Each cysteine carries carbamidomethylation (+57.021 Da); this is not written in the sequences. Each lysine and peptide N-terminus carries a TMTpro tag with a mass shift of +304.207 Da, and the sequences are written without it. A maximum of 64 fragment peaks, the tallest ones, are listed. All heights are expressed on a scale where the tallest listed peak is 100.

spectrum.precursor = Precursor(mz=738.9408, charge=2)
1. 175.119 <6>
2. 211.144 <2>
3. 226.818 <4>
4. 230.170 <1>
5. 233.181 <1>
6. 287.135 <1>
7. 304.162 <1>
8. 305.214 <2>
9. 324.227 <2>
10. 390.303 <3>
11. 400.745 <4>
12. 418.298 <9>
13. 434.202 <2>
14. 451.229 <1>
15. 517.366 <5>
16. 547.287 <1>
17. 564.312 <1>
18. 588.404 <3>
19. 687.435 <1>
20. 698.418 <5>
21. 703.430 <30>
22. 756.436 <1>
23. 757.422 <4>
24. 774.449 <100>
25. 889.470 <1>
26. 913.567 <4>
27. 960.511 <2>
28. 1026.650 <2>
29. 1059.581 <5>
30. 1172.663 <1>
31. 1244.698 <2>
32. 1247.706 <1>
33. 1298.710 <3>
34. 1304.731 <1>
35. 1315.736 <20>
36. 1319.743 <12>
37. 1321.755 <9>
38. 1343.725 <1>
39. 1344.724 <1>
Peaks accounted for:
mz,ion
175.119,y1 +R
304.162,y2 +E
451.229,y3 +F
564.312,y4 +L
774.449,y6 +PL
889.470,y7 +D
960.511,y8 +A
1059.581,y9 +V
418.298,b1 +L
517.366,b2 +V
588.404,b3 +A
703.430,b4 +D
913.567,b6 +PL
1026.650,b7 +L
287.135,y2-NH3
434.202,y3-NH3
547.287,y4-NH3
756.436,y6-H2O
757.422,y6-NH3
390.303,a1
211.144,int. PL
324.227,int. PLL
305.214,tag ion
Peptide matches:
1. LVADPLLFER	99%
Modifications: only the fixed ones | Formula: C63[13C]7H114N14[15N]2O18 | Matched intensity: 74% | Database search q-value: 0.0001 | Observed mass: 1475.867 Da

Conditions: Proteolytic enzyme: trypsin. Measurements were performed with Orbitrap Fusion Lumos as the instrument.